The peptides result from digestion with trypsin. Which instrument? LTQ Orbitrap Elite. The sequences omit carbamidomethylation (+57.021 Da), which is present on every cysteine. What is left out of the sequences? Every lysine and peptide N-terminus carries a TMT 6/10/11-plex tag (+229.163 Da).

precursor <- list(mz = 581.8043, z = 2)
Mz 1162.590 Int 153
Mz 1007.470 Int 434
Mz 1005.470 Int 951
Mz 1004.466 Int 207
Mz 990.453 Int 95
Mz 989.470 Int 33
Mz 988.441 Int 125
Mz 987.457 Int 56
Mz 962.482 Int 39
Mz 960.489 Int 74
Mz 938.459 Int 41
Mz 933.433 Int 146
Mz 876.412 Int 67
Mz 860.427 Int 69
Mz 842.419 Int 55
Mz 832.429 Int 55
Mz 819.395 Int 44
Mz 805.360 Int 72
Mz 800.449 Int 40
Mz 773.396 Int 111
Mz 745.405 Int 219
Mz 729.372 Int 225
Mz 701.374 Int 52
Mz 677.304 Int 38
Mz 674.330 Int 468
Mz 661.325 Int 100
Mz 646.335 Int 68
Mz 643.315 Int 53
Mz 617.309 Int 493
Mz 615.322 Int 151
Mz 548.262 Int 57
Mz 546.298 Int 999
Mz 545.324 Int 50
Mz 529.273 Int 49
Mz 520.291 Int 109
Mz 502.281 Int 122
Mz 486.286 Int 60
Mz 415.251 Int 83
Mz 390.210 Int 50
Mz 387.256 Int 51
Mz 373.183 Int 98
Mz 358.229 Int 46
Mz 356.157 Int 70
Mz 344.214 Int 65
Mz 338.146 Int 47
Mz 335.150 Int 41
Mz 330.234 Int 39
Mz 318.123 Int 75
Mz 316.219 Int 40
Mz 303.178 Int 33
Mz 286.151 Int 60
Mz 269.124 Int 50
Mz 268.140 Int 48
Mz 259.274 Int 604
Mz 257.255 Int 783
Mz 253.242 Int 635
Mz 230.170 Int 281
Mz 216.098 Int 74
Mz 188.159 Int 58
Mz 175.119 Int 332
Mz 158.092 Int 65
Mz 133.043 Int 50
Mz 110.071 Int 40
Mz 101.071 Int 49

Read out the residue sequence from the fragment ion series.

The precursor ion (m/z 581.8043, charge 2+) has a neutral mass of 1161.594 Da.

Reading the y ions from the C-terminus, with water plus a proton (19.018) as the start:
y1 175.119: +156.101 = R
y2 303.178: +128.059 = Q
y3 390.210: +87.032 = S
y? 546.298: +156.088 = a mass that would fit R, or G + V
y? 661.325: +115.027 = a mass that would fit D
y? 819.395: +158.070 = a mass that would fit A + S, or G + T
y? 876.412: +57.017 = G
How far from the last y ion to MH+? 286.19 = G with the terminal +229.16

b ladder as read from the N-terminus, with a proton (1.007) as the base:
b? 344.214: +343.207 = a mass that would fit N, or G + G, after taking off the terminal +229.16
b? 415.251: +71.037 = A
b? 502.281: +87.030 = S
b? 617.309: +115.028 = a mass that would fit D
b? 674.330: +57.021 = G
b? 773.396: +99.066 = V
b? 860.427: +87.031 = S
Difference between MH+ less water and the last b ion: 284.16 = a mass that would fit Q + R

Result: GGAS<115.028>GVSQR, incomplete where a mass is shown.

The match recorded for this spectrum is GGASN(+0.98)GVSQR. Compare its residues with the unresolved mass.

N(+0.98) weighs 115.027, for the gap of 115.028.
Calculated mass 1161.594 Da; observed 1161.594 Da.

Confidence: confident, 99%
Matched peaks:
101.071 → immonium Q
158.092 → y1-NH3
175.119 → y1
216.098 → int(GAS)
230.170 → intact tag
286.151 → y2-NH3
303.178 → y2
316.219 → a2
344.214 → b2
373.183 → y3-NH3
387.256 → a3
390.210 → y3
415.251 → b3
502.281 → b4
529.273 → y5-NH3
546.298 → y5
617.309 → b5
643.315 → y6-H2O
646.335 → a6
661.325 → y6
674.330 → b6
745.405 → a7
773.396 → b7
819.395 → y8
832.429 → a8
842.419 → b8-H2O
860.427 → b8
876.412 → y9